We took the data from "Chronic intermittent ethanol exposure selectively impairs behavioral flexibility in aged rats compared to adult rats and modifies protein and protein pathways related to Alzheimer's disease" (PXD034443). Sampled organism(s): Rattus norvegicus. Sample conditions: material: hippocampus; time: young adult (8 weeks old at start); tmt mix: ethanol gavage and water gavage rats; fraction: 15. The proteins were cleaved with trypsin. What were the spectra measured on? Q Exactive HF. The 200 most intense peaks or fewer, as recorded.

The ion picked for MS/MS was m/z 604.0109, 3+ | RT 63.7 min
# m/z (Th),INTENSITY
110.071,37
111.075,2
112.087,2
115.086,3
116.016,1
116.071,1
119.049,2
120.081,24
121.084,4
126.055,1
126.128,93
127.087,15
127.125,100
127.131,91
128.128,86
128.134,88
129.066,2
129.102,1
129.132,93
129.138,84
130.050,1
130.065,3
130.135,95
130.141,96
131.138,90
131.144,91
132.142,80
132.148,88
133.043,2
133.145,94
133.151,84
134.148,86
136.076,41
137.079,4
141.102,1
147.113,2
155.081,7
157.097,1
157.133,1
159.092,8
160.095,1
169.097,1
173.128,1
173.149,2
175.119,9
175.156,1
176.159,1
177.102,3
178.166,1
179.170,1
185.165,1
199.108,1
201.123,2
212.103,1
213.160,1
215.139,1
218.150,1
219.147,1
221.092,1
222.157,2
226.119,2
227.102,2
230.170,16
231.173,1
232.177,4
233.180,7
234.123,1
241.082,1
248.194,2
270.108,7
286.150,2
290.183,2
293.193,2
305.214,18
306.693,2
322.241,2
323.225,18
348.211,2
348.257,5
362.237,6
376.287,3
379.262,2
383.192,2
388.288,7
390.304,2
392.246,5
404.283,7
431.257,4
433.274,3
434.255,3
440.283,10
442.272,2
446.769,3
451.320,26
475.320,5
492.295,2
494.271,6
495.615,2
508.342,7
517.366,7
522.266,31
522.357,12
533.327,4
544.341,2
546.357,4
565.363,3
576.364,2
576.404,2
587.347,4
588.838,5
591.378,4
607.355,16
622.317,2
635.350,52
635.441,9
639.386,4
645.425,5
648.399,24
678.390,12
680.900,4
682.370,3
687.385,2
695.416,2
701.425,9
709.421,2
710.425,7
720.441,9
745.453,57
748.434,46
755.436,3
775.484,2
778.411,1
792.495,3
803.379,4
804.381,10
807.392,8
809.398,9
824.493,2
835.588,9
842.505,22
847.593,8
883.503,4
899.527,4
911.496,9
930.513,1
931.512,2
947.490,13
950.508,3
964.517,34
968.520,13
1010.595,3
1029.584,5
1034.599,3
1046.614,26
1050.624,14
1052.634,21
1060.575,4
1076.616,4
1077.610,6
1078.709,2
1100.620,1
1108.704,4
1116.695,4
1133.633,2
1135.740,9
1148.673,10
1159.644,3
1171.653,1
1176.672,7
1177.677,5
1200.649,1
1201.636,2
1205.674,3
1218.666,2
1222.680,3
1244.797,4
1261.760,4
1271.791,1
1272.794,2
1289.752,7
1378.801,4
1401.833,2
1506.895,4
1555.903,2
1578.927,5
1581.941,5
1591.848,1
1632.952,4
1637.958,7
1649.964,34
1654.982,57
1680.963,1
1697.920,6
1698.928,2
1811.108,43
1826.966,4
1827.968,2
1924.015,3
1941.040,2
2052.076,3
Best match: (tmtpro)-GC(cam)LLYGPPGT(-h2o)GK(tmtpro) (very likely)
Modifications: a TMTpro tag on the N-terminus, carbamidomethylation on C2, dehydration on T10 and a TMTpro tag on K12
Theoretical neutral mass: 1809.0104 Da
Mass error: +0.2 ppm
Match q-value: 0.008
From protein: 26S proteasome regulatory subunit 10B (Psmc6, A6KDZ6)
Protein positions: 183-194
Protein's organism: Rattus norvegicus
Observed mass: 1809.011 Da
Peak assignments: 126.13 = tag reporter; 127.13 = tag reporter; 127.13 = tag reporter; 128.13 = tag reporter; 128.13 = tag reporter; 129.13 = tag reporter; 129.14 = tag reporter; 130.14 = tag reporter; 130.14 = tag reporter; 131.14 = tag reporter; 131.14 = tag reporter; 132.14 = tag reporter; 132.15 = tag reporter; 133.04 = C(cam) immonium; 133.15 = tag reporter; 133.15 = tag reporter; 134.15 = tag reporter; 136.08 = Y immonium; 137.08 = Y immonium iso1; 305.21 = cleaved tag; 362.24 = b1; 451.32 = y1; 494.27 = a2; 508.34 = y2; 522.27 = b2; 591.38 = y3; 607.36 = a3; 635.35 = b3; 648.40 = y4; 720.44 = a4; 745.45 = y5; 748.43 = b4; 824.49 = y6-H2O; 842.51 = y6; 883.50 = a5; 899.53 = y7; 911.50 = b5; 950.51 = b6-H2O; 968.52 = b6; 1201.64 = b9-H2O